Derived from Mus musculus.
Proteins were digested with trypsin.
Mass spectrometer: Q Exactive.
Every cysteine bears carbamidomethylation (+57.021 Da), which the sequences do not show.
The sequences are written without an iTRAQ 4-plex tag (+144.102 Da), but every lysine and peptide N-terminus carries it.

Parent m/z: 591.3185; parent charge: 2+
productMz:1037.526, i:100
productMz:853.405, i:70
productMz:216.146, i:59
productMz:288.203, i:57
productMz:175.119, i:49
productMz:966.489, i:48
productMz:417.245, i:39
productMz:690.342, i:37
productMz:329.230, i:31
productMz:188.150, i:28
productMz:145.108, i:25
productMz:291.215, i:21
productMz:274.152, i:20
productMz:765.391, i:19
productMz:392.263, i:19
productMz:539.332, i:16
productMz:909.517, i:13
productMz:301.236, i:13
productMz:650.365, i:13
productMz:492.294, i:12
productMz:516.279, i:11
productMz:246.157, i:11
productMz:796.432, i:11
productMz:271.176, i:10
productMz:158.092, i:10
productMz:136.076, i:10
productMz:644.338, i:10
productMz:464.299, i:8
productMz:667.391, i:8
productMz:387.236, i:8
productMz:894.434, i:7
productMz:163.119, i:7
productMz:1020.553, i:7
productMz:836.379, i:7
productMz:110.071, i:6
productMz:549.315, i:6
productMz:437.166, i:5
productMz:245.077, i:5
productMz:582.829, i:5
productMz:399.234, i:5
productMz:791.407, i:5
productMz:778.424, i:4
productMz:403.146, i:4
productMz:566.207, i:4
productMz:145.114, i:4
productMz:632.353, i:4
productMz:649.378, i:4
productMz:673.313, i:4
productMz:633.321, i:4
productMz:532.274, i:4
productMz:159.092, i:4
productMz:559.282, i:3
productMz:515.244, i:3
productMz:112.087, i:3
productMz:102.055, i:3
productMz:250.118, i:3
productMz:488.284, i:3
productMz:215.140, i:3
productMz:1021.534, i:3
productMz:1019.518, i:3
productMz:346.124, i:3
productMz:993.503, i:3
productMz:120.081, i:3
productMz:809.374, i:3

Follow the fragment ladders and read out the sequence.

Neutral mass 1180.622 Da (precursor m/z 591.3185, 2+).

Here is the y series, read from the C-terminus and starting from water plus a proton (19.018):
y1 175.119: +156.101 = R
y2 288.203: +113.084 = L/I
y3 417.245: +129.042 = E
y4 532.274: +115.029 = D
y5 633.321: +101.047 = T
y6 690.342: +57.021 = G
y7 853.405: +163.063 = Y
y8 966.489: +113.084 = L/I
MH+ minus the last y ion: 215.14 = A with the terminal +144.10

The b ladder begins at 1.007 (a proton) and is read from the N-terminus:
b1 216.146: +215.139 = A with the terminal +144.10
b2 329.230: +113.084 = L/I
b3 492.294: +163.064 = Y
b4 549.315: +57.021 = G
b5 650.365: +101.050 = T
b6 765.391: +115.026 = D
b7 894.434: +129.043 = E
From the final b ion to the full peptide (MH+, water subtracted): 269.19 = a gap that may be L/I + R (this step gives no order)

The peptide comes out as AIYGTDELR, calculated mass 1180.621 Da. These steps cannot tell L from I.

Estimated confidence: 0.99
Ion assignments: 102.055 is imm E; 112.087 is imm R-NH3; 136.076 is imm Y; 145.108 is tag ion; 158.092 is y(1)-NH3; 175.119 is y(1); 188.150 is a(1); 216.146 is b(1); 245.077 is internal DE; 271.176 is y(2)-NH3; 288.203 is y(2); 301.236 is a(2); 329.230 is b(2); 346.124 is internal TDE; 399.234 is y(3)-H2O; 403.146 is internal GTDE; 417.245 is y(3); 437.166 is internal YGTD; 464.299 is a(3); 492.294 is b(3); 515.244 is y(4)-NH3; 532.274 is y(4); 549.315 is b(4); 632.353 is b(5)-H2O; 633.321 is y(5); 650.365 is b(5); 673.313 is y(6)-NH3; 690.342 is y(6); 765.391 is b(6); 836.379 is y(7)-NH3; 853.405 is y(7); 894.434 is b(7); 966.489 is y(8)